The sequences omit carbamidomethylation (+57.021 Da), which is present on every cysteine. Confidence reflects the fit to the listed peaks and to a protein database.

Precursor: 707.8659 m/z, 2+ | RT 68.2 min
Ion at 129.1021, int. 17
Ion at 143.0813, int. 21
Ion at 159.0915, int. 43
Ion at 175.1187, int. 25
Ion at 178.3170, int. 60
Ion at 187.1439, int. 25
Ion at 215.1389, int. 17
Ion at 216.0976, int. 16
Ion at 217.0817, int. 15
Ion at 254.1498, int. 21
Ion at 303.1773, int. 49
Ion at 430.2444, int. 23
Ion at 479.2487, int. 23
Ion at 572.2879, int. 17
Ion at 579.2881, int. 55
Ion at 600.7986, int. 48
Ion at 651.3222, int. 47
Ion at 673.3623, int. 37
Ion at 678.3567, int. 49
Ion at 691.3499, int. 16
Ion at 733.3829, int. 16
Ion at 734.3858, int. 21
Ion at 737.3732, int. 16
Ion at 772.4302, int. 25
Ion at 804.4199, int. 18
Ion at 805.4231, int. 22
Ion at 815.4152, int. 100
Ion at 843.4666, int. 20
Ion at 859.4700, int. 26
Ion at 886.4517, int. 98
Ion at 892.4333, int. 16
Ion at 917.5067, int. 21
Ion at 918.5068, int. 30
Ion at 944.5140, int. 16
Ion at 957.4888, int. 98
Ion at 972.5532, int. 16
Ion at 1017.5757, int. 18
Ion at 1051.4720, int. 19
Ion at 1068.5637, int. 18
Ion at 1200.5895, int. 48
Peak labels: 143.08 internal AA; 159.09 immonium W; 175.12 y1; 187.14 a2; 215.14 b2; 254.15 b3-H2O; 303.18 y2; 479.25 y8++; 572.29 y9++; 579.29 y4; 600.80 y10++; 651.32 y11++; 678.36 y5; 737.37 b7; 815.42 y6; 886.45 y7; 957.49 y8; 1200.59 y10
Top candidate: LTGWAAHVFEQR (confidence 0.99)
Calculated mass: 1413.7153 Da; Precursor mass error: +1.4 ppm; Explained intensity: 62%; Backbone bonds with an ion: 10 of 11; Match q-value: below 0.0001; Precursor neutral mass: 1413.717 Da

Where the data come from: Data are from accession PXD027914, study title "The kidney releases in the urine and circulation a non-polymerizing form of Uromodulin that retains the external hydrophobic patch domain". Sample details: organism: Homo sapiens; method: Orbitrap Fusion Lumos, trypsin digest, EThcD. Enzyme: trypsin. Which fragmentation method? HCD.